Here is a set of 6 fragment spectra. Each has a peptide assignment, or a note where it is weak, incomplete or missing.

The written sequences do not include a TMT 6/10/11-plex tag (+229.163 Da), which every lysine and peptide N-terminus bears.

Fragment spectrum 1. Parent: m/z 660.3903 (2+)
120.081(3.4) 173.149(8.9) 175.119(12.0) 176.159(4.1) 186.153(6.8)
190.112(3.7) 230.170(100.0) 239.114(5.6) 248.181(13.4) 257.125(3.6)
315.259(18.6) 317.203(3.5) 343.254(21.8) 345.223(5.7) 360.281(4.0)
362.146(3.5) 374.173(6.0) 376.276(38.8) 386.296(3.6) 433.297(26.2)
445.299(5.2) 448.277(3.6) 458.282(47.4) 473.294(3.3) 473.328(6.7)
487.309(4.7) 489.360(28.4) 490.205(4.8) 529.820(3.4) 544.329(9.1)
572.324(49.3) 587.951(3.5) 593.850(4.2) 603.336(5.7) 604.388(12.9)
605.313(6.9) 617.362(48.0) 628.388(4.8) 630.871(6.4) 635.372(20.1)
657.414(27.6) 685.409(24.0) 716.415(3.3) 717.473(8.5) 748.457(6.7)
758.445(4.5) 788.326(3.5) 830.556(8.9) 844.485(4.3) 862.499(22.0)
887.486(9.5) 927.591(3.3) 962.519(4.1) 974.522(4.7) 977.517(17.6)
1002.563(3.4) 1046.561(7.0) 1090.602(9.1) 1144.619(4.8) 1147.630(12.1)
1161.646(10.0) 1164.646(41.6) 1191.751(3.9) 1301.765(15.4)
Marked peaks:
230.17 whole tag
572.32 b_3
617.36 y_3-H2O
458.28 b_2
376.28 y_1
657.41 a_4
433.30 y_2
685.41 b_4
862.50 y_5
343.25 b_1
635.37 y_3
315.26 a_1
977.52 y_6
887.49 b_5
544.33 a_3
748.46 y_4
Possible identities:
* LDNIW(ox)GK (0.90)
Mods: oxidation on W5 | Backbone bonds with an ion: 6 of 6 | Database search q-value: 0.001 | Precursor neutral mass: 1318.766 Da

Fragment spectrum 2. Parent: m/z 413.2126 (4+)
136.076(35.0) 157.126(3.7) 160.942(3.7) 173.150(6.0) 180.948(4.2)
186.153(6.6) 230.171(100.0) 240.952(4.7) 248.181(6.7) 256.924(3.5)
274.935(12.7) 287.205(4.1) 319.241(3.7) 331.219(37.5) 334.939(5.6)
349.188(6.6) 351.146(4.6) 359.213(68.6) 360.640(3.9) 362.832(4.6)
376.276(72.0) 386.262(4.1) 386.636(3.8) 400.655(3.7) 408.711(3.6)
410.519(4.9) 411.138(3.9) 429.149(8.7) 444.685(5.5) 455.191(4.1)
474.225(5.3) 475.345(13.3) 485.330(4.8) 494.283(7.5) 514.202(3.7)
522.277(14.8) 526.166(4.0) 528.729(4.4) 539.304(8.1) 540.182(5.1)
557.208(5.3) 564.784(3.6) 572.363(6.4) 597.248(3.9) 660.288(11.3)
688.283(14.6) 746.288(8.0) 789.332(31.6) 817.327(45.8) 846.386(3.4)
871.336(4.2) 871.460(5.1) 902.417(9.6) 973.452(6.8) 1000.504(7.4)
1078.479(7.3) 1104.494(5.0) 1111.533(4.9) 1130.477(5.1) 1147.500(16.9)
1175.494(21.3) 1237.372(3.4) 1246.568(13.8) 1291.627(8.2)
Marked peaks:
230.17 whole tag
376.28 y_1
359.21 b_1
817.33 b_4
331.22 a_1
136.08 Y immonium
789.33 a_4
1175.49 b_7
1147.50 a_7
522.28 b_2
475.35 y_2
1291.63 y_8
494.28 a_2
1000.50 y_6
572.36 y_3-NH3
540.18 internal QE(ca)LM
1111.53 y_7-NH3
526.17 internal E(ca)LMN
564.78 y_7^2
408.71 precursor-H2O^4
Possible identities:
* EYQELMNVK with a calcium ion in place of two protons (+37.947 Da) (unlocalised) (0.90)
Precursor neutral mass: 1648.821 Da

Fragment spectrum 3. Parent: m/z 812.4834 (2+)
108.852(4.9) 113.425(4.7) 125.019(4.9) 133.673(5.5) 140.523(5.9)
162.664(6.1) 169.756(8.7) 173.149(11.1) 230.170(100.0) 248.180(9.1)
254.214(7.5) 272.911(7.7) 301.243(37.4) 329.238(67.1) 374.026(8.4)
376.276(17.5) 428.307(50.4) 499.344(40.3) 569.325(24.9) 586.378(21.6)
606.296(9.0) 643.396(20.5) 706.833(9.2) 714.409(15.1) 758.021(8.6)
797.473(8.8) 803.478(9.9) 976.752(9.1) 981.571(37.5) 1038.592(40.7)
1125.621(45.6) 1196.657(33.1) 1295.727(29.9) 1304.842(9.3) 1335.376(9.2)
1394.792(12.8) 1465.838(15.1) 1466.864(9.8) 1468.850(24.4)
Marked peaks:
230.17 whole tag
329.24 b_1
428.31 b_2
1125.62 y_9
1038.59 y_8
499.34 b_3
981.57 y_7
301.24 a_1
1196.66 y_10
1295.73 y_11
569.33 y_3-NH3
586.38 b_4
643.40 b_5
376.28 y_1
714.41 y_4
803.48 precursor-H2O^2
606.30 internal PGLQH(ox)G
797.47 b_7
Possible identities:
* VVASGPGLQH(ox)GK (0.70)
Precursor neutral mass: 1622.952 Da

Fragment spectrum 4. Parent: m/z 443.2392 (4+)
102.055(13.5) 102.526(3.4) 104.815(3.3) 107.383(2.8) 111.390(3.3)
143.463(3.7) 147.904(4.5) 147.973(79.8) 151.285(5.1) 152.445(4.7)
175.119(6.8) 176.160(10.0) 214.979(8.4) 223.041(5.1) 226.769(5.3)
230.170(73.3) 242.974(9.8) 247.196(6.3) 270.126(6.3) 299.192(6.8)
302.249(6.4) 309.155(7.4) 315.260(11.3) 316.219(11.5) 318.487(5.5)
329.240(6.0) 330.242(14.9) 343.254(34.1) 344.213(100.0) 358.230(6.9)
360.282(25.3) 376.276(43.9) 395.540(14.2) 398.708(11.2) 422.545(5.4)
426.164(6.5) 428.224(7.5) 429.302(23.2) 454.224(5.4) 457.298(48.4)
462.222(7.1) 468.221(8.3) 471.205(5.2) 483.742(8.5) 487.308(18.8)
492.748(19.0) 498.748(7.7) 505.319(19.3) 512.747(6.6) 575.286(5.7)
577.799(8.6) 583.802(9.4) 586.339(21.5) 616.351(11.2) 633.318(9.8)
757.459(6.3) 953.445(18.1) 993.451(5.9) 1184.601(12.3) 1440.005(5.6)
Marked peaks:
344.21 b_1
230.17 whole tag
457.30 b_2
376.28 y_1
429.30 a_2
586.34 b_3
505.32 y_2
492.75 y_6^2
487.31 y_2-H2O
953.45 b_6
102.06 E immonium
1184.60 y_8
316.22 a_1
616.35 y_3-NH3
583.80 y_8-H2O^2
483.74 y_6-H2O^2
Possible identities:
* NLESLEALQEK, carrying a calcium ion in place of two protons (+37.947 Da) at an undetermined site (0.90)
Precursor neutral mass: 1768.928 Da

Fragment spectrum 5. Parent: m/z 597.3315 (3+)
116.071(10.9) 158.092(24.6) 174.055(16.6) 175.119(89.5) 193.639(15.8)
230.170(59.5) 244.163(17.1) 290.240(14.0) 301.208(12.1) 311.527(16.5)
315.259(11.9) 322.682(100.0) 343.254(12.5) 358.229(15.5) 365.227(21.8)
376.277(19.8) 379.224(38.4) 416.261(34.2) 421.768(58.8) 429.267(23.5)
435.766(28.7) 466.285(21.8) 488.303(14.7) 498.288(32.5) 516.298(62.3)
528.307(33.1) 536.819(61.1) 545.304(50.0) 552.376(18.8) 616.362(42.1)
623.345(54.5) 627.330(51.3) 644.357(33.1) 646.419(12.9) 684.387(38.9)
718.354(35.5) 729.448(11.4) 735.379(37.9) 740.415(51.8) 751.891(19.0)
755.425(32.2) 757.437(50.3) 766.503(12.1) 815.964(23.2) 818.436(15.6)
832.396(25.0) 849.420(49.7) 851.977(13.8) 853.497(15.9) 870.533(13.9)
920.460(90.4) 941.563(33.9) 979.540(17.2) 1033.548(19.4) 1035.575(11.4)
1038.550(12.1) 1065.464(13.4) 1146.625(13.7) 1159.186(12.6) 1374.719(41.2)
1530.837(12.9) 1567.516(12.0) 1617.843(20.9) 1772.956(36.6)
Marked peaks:
322.68 b_3^2
920.46 y_7
175.12 y_1
230.17 whole tag
623.35 b_8^2
740.42 b_4-NH3
627.33 b_3-NH3
757.44 b_4
545.30 y_4
849.42 y_6
616.36 a_3
1374.72 b_9
379.22 b_4^2
735.38 y_5
718.35 y_5-NH3
416.26 y_3
941.56 b_6
644.36 b_3
528.31 b_7^2
498.29 b_2-NH3
435.77 b_5^2
832.40 y_6-NH3
158.09 y_1-NH3
1033.55 y_8
751.89 b_10^2
853.50 b_5-NH3
193.64 b_1^2
870.53 b_5
1146.63 y_9
729.45 a_4
Possible identities:
* REELIANW(kyn)EQIR (0.90)
Mods: oxidation to kynurenine on W8 | Backbone bonds with an ion: 10 of 11 | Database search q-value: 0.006 | Precursor neutral mass: 1788.973 Da

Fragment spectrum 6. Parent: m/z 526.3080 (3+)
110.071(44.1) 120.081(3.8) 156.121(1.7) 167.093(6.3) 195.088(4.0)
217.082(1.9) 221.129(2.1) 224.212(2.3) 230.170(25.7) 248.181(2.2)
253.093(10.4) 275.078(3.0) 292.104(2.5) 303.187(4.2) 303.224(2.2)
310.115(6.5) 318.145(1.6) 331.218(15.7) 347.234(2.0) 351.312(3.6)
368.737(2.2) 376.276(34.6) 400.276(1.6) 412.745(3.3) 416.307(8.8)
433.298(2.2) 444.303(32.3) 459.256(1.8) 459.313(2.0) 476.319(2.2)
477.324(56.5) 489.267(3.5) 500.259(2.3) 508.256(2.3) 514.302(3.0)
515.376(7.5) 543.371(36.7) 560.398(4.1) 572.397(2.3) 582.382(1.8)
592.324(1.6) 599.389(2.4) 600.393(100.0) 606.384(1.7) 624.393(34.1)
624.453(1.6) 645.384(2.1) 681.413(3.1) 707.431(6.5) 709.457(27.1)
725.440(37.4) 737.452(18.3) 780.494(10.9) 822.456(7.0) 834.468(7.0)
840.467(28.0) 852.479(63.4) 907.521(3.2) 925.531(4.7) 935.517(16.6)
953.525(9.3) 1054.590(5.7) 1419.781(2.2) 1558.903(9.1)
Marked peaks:
600.39 b_4
852.48 b_6
477.32 y_2
110.07 H immonium
725.44 y_4
543.37 b_3
376.28 y_1
624.39 y_3
444.30 b_2
840.47 y_5
709.46 a_5
230.17 whole tag
737.45 b_5
935.52 b_7-H2O
331.22 b_1
253.09 internal HD
953.53 b_7
416.31 a_2
515.38 a_3
834.47 b_6-H2O
822.46 y_5-H2O
310.12 internal GHD
707.43 y_4-H2O
167.09 internal GH-CO
925.53 a_7
195.09 internal GH
120.08 F immonium
489.27 y_6^2
572.40 a_4
303.22 a_1
459.31 y_2-H2O
217.08 internal DT
582.38 b_4-H2O
606.38 y_3-H2O
592.32 b_9-H2O^2
Possible identities:
* TLVGHDTFTK (0.99)
Mods: only the fixed ones | Backbone bonds with an ion: 9 of 9 | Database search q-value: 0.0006 | Taxon: Streptomyces avidinii | Precursor neutral mass: 1575.902 Da

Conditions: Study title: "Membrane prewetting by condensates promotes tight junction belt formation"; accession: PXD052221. The biological material was derived from Canis lupus familiaris. Digested with trypsin. Analysis was carried out on Orbitrap Fusion Lumos.